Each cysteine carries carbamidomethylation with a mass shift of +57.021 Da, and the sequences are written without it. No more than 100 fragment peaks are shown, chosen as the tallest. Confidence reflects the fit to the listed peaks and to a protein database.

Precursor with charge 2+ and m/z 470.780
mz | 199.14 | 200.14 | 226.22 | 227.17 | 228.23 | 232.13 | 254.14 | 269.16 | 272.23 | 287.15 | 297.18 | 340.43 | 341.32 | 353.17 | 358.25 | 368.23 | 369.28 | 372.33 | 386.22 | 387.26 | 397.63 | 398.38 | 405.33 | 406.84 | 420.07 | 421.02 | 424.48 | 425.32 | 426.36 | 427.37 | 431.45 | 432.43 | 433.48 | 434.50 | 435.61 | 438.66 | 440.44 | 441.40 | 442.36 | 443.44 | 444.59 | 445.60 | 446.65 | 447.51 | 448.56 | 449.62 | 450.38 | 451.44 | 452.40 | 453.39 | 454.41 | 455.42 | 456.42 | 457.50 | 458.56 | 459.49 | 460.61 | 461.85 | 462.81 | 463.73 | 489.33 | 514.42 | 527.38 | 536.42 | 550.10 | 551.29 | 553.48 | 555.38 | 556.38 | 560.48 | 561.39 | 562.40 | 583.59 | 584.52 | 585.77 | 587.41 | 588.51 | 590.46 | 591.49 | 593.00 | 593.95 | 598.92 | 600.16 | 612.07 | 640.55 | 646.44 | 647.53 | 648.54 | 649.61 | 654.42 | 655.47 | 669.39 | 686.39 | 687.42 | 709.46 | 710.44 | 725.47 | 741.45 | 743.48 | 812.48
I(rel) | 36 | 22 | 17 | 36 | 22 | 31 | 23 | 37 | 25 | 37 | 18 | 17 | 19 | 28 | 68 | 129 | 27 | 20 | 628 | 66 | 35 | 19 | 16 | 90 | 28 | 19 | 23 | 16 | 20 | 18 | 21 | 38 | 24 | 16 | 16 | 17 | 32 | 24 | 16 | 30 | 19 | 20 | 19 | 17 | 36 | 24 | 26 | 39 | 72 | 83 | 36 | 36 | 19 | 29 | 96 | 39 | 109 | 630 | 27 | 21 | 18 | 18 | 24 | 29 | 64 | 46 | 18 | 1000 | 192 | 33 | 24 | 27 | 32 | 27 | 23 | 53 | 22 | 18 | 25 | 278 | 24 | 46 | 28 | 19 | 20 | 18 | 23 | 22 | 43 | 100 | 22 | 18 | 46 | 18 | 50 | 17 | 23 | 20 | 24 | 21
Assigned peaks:
  232.13 y2
  555.38 y5
  654.42 y6
  725.47 y7
  812.48 y8
  406.84 y8(2+)
  287.15 b4
  386.22 b5
  709.46 b8
  269.16 b4-H2O
  368.23 b5-H2O
  461.85 precursor-H2O(2+)
  369.28 b5-H2O+i
  387.26 b5+i
  556.38 y5+i
  655.47 y6+i
  710.44 b8+i
Plausible peptides: {"GASAVPLIGR": "secure, 99%"}
Modified residues: none | Formula: C41H73N13O12 | Theoretical neutral mass: 939.5502 Da | Explained intensity: 54% | Cleavages seen: 5 of 9 | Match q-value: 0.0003 | Observed mass: 939.545 Da | Stretches of unproven order: G1-A2, P6-I8, G9-R10

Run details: Digestion enzyme: trypsin. Data acquired on LTQ Orbitrap Velos. Fragment masses are of low resolution, good to about 0.5 m/z.